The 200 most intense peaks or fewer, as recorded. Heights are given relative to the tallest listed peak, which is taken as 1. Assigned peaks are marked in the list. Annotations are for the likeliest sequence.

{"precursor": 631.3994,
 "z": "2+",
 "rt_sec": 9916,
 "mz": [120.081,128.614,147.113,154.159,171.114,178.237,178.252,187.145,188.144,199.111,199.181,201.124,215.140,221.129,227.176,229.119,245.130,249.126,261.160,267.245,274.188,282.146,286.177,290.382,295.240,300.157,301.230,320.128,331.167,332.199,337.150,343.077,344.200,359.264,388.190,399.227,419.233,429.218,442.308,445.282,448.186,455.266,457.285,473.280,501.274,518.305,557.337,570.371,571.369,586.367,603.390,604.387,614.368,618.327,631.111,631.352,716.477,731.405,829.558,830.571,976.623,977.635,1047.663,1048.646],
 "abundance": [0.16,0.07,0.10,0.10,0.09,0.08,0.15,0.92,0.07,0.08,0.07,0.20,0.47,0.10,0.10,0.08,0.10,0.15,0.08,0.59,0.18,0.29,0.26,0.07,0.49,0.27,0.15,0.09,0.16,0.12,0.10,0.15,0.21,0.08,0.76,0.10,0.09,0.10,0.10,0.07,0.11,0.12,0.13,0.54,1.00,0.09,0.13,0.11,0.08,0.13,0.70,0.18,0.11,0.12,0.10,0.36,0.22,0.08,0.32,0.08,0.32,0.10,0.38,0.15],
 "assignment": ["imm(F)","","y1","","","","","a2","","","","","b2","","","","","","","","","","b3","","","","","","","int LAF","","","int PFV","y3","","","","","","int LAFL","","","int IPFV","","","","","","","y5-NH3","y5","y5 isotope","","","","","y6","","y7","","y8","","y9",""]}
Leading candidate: TLAFLIPFVIK
Certainty: secure, 99%
Modifications: none | Theoretical neutral mass: 1260.7846 Da | Matched intensity: 36% | Bonds covered: 7 of 10 | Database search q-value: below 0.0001 | Source protein: ATP-dependent RNA helicase glh-4 (glh-4, O76743) | Location: 787-797 | Taxon: Caenorhabditis elegans | Neutral mass: 1260.784 Da | Stretches of unproven order: T1-L2, P7-F8, V9-I10

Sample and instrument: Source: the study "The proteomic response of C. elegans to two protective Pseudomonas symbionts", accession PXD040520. This sample is of Caenorhabditis elegans origin. Proteolysis: trypsin. MS2 spectra: HCD, acquired on Orbitrap Fusion Lumos.